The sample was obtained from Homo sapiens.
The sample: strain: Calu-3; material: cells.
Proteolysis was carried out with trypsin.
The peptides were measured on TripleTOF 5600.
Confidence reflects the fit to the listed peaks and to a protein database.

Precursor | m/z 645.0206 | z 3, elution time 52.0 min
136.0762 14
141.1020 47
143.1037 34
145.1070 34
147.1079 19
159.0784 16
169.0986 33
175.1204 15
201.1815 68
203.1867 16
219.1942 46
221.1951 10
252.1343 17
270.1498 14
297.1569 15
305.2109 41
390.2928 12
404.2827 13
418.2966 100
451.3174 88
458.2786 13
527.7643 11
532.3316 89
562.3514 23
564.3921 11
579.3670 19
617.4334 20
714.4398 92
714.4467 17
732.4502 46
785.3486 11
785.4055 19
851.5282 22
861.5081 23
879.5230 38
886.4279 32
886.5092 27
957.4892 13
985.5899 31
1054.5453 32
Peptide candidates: {"(+304.21)-LNISFPATGC(+45.99)QK(+304.21)": 0.99}
Modifications: an iTRAQ 8-plex tag on the N-terminus, methylthio (MMTS) blocking on C10 and an iTRAQ 8-plex tag on K12; Elemental formula: C71[13C]14H141N21[15N]2O23S2; Precursor error: -1.2 ppm; Bond coverage: 9 of 11; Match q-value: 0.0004; Stretches of unproven order: I3-S4, G9-C10
Explained peaks:
136.0762 14 none
141.1020 47 internal PA-CO
143.1037 34 none
145.1070 34 none
147.1079 19 none
159.0784 16 none
169.0986 33 internal PA
175.1204 15 none
201.1815 68 none
203.1867 16 none
219.1942 46 none
221.1951 10 none
252.1343 17 none
270.1498 14 none
297.1569 15 none
305.2109 41 intact tag
390.2928 12 none
404.2827 13 none
418.2966 100 b1+
451.3174 88 y1+
458.2786 13 none
527.7643 11 y7++
532.3316 89 b2+
562.3514 23 y2-NH3+
564.3921 11 none
579.3670 19 y2+
617.4334 20 a3+
714.4398 92 none
714.4467 17 b4-H2O+
732.4502 46 b4+
785.3486 11 none
785.4055 19 y4+
851.5282 22 a5+
861.5081 23 b5-H2O+
879.5230 38 b5+
886.4279 32 y5+
886.5092 27 none
957.4892 13 y6+
985.5899 31 none
1054.5453 32 y7+